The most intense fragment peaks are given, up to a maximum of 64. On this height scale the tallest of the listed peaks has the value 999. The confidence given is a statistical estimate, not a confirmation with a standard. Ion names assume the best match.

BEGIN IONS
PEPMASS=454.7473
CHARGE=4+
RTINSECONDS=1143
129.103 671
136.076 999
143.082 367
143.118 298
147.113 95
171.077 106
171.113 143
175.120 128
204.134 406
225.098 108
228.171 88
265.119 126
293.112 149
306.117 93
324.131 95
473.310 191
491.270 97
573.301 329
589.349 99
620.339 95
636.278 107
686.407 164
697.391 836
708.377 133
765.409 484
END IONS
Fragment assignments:
- 175.120: y1 +R
- 589.349: y5
- 686.407: y6 +P
- 697.391: y12 2+
- 171.113: b2 +VA
- 143.118: a2
- 324.131: internal ADH
- 708.377: internal PDRKPN
Rank 1: VADHPDRKPNPGMILR (fairly high)
Matched intensity: 30% | Source protein: D,D-heptose 1,7-bisphosphate phosphatase (CCNA_03731, A0A0H3CCB7) | Protein positions: 110-125 | Residues the ladder does not order: V1-A2, D3-H4, P5-N10, G12-L15

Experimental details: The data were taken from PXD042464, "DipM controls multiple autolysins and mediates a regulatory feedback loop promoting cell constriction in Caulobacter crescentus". Taxon: Caulobacter vibrioides. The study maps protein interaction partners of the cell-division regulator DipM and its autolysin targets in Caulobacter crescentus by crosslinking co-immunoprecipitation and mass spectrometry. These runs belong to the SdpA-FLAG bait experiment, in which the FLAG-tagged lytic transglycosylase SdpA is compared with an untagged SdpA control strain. The sample: strain: NA1000 derivative; material: cells; extract: anti-FLAG co-immunoprecipitation after formaldehyde crosslinking. Protease: trypsin. Instrument: Q Exactive Plus (fragmentation by HCD).